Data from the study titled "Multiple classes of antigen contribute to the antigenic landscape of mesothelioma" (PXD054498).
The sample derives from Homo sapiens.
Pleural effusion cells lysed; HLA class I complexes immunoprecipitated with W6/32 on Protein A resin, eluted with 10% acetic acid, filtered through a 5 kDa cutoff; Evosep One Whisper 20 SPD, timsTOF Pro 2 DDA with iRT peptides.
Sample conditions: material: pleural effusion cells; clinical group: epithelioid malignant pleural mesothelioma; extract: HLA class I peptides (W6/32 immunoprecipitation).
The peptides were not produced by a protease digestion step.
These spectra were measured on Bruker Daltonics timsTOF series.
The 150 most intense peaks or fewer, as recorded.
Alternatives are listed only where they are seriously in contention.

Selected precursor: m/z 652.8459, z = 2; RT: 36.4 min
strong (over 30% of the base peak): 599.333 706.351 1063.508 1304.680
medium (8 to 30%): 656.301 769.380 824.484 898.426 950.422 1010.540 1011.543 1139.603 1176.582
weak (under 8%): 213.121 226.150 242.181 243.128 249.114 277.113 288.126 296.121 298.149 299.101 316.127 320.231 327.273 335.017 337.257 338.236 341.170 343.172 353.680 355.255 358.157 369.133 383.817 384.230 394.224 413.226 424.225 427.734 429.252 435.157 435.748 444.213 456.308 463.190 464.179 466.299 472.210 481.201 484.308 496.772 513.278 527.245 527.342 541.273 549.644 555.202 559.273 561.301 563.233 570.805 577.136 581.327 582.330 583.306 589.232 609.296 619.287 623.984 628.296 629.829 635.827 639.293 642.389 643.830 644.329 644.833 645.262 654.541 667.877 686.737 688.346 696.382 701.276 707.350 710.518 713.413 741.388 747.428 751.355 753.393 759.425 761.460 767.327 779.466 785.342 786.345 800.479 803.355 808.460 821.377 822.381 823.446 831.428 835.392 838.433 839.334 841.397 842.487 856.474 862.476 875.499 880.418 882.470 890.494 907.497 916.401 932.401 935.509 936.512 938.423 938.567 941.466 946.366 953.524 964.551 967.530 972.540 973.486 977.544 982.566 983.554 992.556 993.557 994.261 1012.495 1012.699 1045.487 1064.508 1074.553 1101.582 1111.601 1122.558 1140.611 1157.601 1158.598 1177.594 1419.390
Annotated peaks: 481.201 (y3); 609.296 (y4); 706.351 (y5); 353.680 (y5++); 821.377 (y6); 950.422 (y7); 1063.508 (y8); 1176.582 (y9); 242.181 (b2); 484.308 (b4); 599.333 (b5); 696.382 (b6); 824.484 (b7); 1010.540 (b8); 1139.603 (b9); 277.113 (y2-H2O); 463.190 (y3-H2O); 688.346 (y5-H2O); 803.355 (y6-H2O); 932.401 (y7-H2O); 1045.487 (y8-H2O); 1158.598 (y9-H2O); 337.257 (b3-H2O); 338.236 (b3-NH3); 466.299 (b4-H2O); 581.327 (b5-H2O); 992.556 (b8-H2O); 993.557 (b8-NH3); 496.772 (b8-H2O++); 1122.558 (b9-NH3); 561.301 (b9-H2O++); 327.273 (a3); 456.308 (a4); 982.566 (a8); 1111.601 (a9); 643.830 (p-H2O++); 1304.680 (p); 226.150 (int. PK); 243.128 (int. LE); 288.126 (int. WE-CO); 316.127 (int. WE); 358.157 (int. LED); 444.213 (int. KWE); 541.273 (int. PKWE); 582.330 (b5-H2O isotope); 644.329 (p-H2O++ isotope); 644.833 (p-H2O++ 2nd isotope); 707.350 (y5 isotope); 822.381 (y6 isotope); 983.554 (a8 isotope); 1011.543 (b8 isotope); 1064.508 (y8 isotope); 1140.611 (b9 isotope); 1177.594 (y9 isotope)
Shortlist:
  KILEDPKWEF (confidence 99%)
Monoisotopic mass: 1303.6812 Da
Explained intensity: 71%
Backbone bonds with an ion: 9 of 9
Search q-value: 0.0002
Protein: Proto-oncogene tyrosine-protein kinase receptor Ret (RET, P07949)
Protein's organism: Homo sapiens
Neutral mass: 1303.677 Da
Residues whose order the peaks leave open: none